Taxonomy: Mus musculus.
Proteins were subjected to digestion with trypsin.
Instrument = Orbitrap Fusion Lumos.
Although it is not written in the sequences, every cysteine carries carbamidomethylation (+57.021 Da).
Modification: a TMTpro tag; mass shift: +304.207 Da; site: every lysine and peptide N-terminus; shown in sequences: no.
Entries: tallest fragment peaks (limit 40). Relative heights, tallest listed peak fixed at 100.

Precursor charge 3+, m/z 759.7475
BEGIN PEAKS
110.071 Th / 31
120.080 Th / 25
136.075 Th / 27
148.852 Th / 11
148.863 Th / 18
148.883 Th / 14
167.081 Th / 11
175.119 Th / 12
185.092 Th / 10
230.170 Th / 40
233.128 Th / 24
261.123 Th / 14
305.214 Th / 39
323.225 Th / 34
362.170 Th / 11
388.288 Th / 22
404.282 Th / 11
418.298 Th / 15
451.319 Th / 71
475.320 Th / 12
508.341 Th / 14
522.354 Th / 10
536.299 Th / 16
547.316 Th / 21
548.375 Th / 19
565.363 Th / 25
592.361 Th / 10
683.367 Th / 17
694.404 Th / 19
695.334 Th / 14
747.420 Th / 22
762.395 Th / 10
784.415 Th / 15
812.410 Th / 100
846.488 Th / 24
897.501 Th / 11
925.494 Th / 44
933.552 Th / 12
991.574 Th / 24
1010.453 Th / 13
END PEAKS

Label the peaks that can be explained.
120.080: imm. F
136.075: imm. Y
167.081: PS-H2O internal
185.092: PS internal
233.128: PY-CO internal
261.123: PY internal
305.214: whole tag
362.170: PYT internal
451.319: y1+
536.299: b3+
565.363: y2+
683.367: b4+
694.404: y3+
784.415: a5+
812.410: b5+
897.501: a6+
925.494: b6+
991.574: y6+

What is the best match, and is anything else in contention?
GSSFELPYTPSLENK
How sure: 99%
Also possible: n/a

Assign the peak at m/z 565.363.
At m/z 565.363 the ion is y2+, which denotes the last 2 residues (NK), charge 1+.

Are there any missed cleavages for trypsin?
No, none.